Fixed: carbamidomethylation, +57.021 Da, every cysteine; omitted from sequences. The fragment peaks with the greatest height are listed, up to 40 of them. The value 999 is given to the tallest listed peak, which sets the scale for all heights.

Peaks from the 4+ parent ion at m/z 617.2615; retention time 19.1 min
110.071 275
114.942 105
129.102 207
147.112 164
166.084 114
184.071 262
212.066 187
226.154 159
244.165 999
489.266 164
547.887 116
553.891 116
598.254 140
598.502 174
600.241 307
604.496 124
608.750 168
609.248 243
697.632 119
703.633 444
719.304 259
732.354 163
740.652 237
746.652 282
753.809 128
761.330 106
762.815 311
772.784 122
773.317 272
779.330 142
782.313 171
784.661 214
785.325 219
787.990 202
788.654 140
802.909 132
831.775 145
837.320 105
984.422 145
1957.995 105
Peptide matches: {"NNENRENASSNHDHDDGASGTPK": 0.90}
Modifications: none; Formula: C94H144N36O43; Mass error: -0.8 ppm; Backbone bonds with an ion: 10 of 22; Protein: Inhibitor of growth protein 1 (ING1, Q9UK53); Residues: 298-320; Species: Homo sapiens; Order not shown by the fragments: N4-A8, S10-D13, H14-D15, D16-A18, S19-T21
Explained peaks: 244.165: y2, 703.633: y20^3, 762.815: y15^2, 746.652: y21^3, 110.071: immonium H, 719.304: y14^2, 784.661: y22^3, 129.102: y1-H2O, 212.066: b2-NH3, 147.112: y1, 489.266: y5, 732.354: y8, 226.154: y2-H2O, 984.422: y10, 753.809: y15-H2O^2

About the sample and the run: Sample species: Homo sapiens. For digestion, trypsin was used. Which fragmentation method? HCD.